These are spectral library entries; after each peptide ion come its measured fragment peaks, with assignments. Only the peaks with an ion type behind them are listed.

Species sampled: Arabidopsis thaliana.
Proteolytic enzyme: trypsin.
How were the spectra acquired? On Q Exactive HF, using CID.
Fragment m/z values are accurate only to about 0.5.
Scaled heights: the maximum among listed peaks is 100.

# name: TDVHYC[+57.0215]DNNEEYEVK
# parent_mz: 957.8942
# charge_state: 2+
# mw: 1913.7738
# mass/charge	Relative	label
357.40	3	y(3)-H2O
453.42	7	b(4)
538.17	8	y(4)
598.50	4	b(5)-H2O
616.68	13	b(5) or b(10)-NH3++
667.46	10	y(5)
776.62	2	b(6)
800.39	21	y(12)++
850.01	100	y(13)++
891.68	20	b(7)
1005.61	4	b(8)
1024.67	11	y(8)
1119.41	2	b(9)
1139.73	13	y(9)
1140.69	5	y(9) iso1
1248.58	3	b(10)
1282.66	6	y(10)-NH3
1283.48	4	y(10)-NH3 iso1
1299.60	45	y(10)
1300.72	13	y(10) iso1
1462.66	57	y(11)
1463.80	35	y(11) iso1
1540.70	10	b(12)
1541.66	3	b(12) iso1
1651.62	3	b(13)-H2O
1669.68	27	b(13)
1670.67	3	b(13) iso1
1768.65	9	b(14)
1769.67	3	b(14) iso1
$$$$
Est. probability: 0.99